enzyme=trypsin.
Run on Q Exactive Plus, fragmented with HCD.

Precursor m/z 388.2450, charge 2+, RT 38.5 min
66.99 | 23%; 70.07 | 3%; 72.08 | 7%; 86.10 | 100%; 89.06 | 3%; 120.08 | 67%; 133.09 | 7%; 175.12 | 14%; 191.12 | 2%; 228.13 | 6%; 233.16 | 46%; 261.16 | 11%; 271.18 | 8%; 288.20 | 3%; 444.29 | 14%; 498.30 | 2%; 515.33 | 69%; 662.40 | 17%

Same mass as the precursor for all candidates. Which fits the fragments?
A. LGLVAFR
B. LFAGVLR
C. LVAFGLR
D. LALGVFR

B = LFAGVLR.

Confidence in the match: confident, 99%
Ion assignments:
  72.08 immonium V
  86.10 immonium L/I
  120.08 immonium F
  175.12 y(1)
  228.13 int(AGV)
  233.16 a(2)
  261.16 b(2)
  271.18 y(2)-NH3
  288.20 y(2)
  444.29 y(4)
  515.33 y(5)
  662.40 y(6)